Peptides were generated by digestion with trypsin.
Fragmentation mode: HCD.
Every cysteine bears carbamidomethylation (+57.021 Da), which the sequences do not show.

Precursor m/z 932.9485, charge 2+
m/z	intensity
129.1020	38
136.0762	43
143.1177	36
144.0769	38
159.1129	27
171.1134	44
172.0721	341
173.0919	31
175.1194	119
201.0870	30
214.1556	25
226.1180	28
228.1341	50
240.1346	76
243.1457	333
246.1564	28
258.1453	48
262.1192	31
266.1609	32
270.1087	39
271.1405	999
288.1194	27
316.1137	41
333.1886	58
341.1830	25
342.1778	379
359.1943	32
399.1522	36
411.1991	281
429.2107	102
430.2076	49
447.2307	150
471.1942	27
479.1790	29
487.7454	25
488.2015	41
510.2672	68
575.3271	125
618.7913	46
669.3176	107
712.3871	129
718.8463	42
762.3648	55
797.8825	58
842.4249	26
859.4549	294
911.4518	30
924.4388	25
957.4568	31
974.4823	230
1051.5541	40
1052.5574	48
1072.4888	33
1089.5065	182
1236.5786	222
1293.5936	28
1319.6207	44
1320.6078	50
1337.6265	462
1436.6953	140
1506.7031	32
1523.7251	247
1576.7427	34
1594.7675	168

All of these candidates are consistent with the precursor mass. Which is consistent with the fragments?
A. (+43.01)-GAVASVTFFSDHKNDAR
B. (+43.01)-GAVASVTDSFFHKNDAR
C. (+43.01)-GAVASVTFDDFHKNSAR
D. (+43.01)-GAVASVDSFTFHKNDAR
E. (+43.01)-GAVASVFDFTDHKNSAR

Answer: C
b and y ion matches: 17 for A, 16 for B, 24 for C, 14 for D and 18 for E.

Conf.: 99%
Annotated peaks: 143.1177 AV-CO internal; 144.0769 a2; 171.1134 AV internal; 172.0721 b2; 175.1194 y1; 240.1346 VAS-H2O internal; 243.1457 a3; 246.1564 y2; 258.1453 VAS internal; 266.1609 HK internal; 271.1405 b3; 333.1886 y3; 342.1778 b4; 359.1943 ASVT internal; 411.1991 b5-H2O; 429.2107 b5; 430.2076 y4-NH3; 447.2307 y4; 479.1790 TFDD internal; 487.7454 y8^2; 510.2672 b6-H2O; 575.3271 y5; 618.7913 y10^2; 669.3176 y11^2; 712.3871 y6; 718.8463 y12^2; 762.3648 y13^2; 797.8825 y14^2; 842.4249 y7-NH3; 859.4549 y7; 924.4388 precursor-NH3^2; 957.4568 y8-NH3; 974.4823 y8; 1072.4888 y9-NH3; 1089.5065 y9; 1236.5786 y10; 1319.6207 y11-H2O; 1320.6078 y11-NH3; 1337.6265 y11; 1436.6953 y12; 1506.7031 y13-NH3; 1523.7251 y13; 1576.7427 y14-H2O; 1594.7675 y14